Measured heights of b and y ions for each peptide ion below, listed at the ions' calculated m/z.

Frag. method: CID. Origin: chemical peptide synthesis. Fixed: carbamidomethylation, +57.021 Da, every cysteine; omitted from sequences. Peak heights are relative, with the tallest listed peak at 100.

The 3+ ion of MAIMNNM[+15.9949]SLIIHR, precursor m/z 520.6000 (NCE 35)
909.363, 1% b8
738.462, 2% y6
714.876, 77% y12²⁺
693.341, 3% b12²⁺
679.358, 100% y11²⁺
675.295, 2% b6
651.430, 2% y5
622.816, 73% y10²⁺
557.295, 22% y9²⁺
538.346, 8% y4
500.274, 8% y8²⁺
447.209, 6% b4
443.252, 1% y7²⁺
425.262, 8% y3
326.219, 2% y5²⁺
316.169, 10% b3
312.178, 3% y2
269.677, 1% y4²⁺
203.085, 13% b2
175.119, 10% y1
156.593, 1% y2²⁺

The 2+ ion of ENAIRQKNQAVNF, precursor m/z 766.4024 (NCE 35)
1366.719, 1% b12
1252.676, 15% b11
1217.675, 1% y10
1153.607, 11% b10
1104.591, 6% y9
1082.570, 23% b9
954.512, 15% b8
948.490, 4% y8
840.469, 33% b7
820.431, 6% y7
712.374, 29% b6
701.881, 11% y12²⁺
683.863, 81% b12²⁺
644.860, 5% y11²⁺
626.841, 100% b11²⁺
609.341, 20% y10²⁺
584.315, 42% b5
578.293, 9% y5
577.307, 18% b10²⁺
552.799, 6% y9²⁺
541.789, 15% b9²⁺
477.759, 6% b8²⁺
474.749, 4% y8²⁺
450.235, 4% y4
428.214, 4% b4
420.738, 5% b7²⁺
379.198, 3% y3
315.130, 9% b3
280.129, 5% y2

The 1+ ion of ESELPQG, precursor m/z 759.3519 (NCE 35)
684.320, 12% b6
556.261, 2% b5
543.277, 2% y5
459.209, 3% b4
414.235, 6% y4
301.151, 100% y3

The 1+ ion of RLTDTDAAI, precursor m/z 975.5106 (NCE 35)
844.416, 10% b8
773.379, 6% b7
702.342, 100% b6
605.278, 4% y6
587.315, 4% b5
486.267, 54% b4
389.203, 2% y4
371.240, 2% b3

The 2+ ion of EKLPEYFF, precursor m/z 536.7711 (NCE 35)
943.492, 2% y7
907.456, 48% b7
815.397, 12% y6
760.388, 4% b6
702.313, 52% y5
597.324, 5% b5
476.218, 17% y3
472.250, 9% y7²⁺
468.282, 3% b4
454.232, 59% b7²⁺
380.697, 27% b6²⁺
371.229, 100% b3
313.155, 44% y2
258.145, 2% b2
234.644, 20% b4²⁺
166.086, 40% y1

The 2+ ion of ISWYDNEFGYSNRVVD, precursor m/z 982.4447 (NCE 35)
1731.776, 2% b14
1632.708, 6% b13
1577.687, 8% y13
1476.607, 2% b12
1414.623, 16% y12
1362.564, 4% b11
1299.596, 19% y11
1275.532, 15% b10
1185.553, 10% y10
1112.468, 5% b9
1056.511, 33% y9
1055.447, 8% b8
925.903, 11% y15²⁺
915.926, 100% b15²⁺
909.442, 65% y8
908.378, 41% b7
882.387, 49% y14²⁺
866.392, 69% b14²⁺
852.421, 48% y7
816.857, 30% b13²⁺
789.347, 3% y13²⁺
779.336, 6% b6
707.815, 3% y12²⁺
689.358, 52% y6
665.293, 11% b5
650.302, 1% y11²⁺
602.326, 9% y5
550.266, 2% b4
528.759, 1% y9²⁺
488.283, 5% y4

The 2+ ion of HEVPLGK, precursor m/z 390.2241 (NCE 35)
642.382, 73% y6
633.336, 42% b6
576.314, 56% b5
513.340, 100% y5
463.230, 19% b4
414.271, 44% y4
366.177, 87% b3
321.695, 28% y6²⁺
317.218, 28% y3
288.661, 5% b5²⁺
267.109, 82% b2
257.173, 3% y5²⁺
232.119, 6% b4²⁺
207.639, 3% y4²⁺
204.134, 45% y2
147.113, 27% y1